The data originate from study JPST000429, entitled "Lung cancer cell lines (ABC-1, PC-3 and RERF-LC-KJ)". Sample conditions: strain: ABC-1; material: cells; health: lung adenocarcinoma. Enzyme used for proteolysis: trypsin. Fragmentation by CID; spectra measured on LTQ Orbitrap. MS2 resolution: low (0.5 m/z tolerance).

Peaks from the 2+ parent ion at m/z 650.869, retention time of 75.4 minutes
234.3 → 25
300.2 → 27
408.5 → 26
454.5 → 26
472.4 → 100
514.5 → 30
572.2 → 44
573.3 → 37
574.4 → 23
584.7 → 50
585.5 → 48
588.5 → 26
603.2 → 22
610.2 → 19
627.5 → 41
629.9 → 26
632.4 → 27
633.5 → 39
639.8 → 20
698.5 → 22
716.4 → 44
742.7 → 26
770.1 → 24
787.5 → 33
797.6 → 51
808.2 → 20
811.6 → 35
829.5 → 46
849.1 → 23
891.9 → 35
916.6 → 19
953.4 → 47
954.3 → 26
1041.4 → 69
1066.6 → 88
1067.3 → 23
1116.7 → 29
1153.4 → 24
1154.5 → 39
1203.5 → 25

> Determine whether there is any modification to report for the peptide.
Modifications to report: none.

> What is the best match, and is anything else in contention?
PSDGFVLIPDLK 0.99

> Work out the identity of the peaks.
472.4 y4; 698.5 y6; 797.6 y7; 1116.7 y10; 1203.5 y11; 300.2 b3; 603.2 b6; 716.4 b7; 829.5 b8; 1041.4 b10; 1154.5 b11